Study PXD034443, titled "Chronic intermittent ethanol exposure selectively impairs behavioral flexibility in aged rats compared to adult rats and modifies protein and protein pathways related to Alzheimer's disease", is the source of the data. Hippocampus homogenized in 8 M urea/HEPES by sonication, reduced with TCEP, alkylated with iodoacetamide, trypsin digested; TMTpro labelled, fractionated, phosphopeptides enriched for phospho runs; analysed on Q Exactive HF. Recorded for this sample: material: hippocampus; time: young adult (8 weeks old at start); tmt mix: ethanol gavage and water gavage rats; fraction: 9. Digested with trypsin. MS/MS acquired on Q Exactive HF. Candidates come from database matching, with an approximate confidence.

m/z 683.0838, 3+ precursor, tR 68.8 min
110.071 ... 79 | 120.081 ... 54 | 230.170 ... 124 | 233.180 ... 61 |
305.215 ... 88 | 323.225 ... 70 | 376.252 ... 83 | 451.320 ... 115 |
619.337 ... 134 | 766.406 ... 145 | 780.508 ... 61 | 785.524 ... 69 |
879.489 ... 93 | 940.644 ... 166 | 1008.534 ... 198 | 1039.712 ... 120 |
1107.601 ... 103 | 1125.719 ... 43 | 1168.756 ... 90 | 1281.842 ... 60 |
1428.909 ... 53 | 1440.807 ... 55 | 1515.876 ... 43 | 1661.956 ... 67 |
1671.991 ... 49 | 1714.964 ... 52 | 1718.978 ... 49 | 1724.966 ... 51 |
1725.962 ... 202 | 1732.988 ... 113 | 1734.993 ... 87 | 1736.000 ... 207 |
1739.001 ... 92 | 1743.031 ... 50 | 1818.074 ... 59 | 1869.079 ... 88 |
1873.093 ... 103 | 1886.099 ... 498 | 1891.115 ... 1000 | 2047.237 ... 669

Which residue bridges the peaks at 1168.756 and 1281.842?
The two peaks differ by 113.086; this matches leucine or isoleucine (L/I), residue mass 113.084.

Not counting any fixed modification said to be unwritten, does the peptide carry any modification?
Yes. To report: a TMTpro tag on the N-terminus, a TMTpro tag on K9 and a TMTpro tag on K10.

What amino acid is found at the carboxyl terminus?
K = lysine.

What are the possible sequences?
[TMTpro]-ANEFLEVGK[TMTpro]K[TMTpro]
How sure: confident

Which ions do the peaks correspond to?
2047.237: prec+, 1008.534: b6+, 940.644: y3+, 766.406: b4+, 619.337: b3+, 1039.712: y4+, 451.320: y1+, 1107.601: b7+, 879.489: b5+, 1168.756: y5+, 305.215: tag ion, 376.252: b1+, 1281.842: y6+, 120.081: immonium F, 1428.909: y7+, 1671.991: y9+

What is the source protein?
Eukaryotic translation initiation factor 3 subunit A (Eif3a, Q1JU68), residues 15 to 24.

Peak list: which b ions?
b1, b3, b4, b5, b6 and b7.

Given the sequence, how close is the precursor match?
The m/z should be 683.0838 in theory, so the error is 0.0 ppm.

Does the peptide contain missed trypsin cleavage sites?
1 in total, after K9.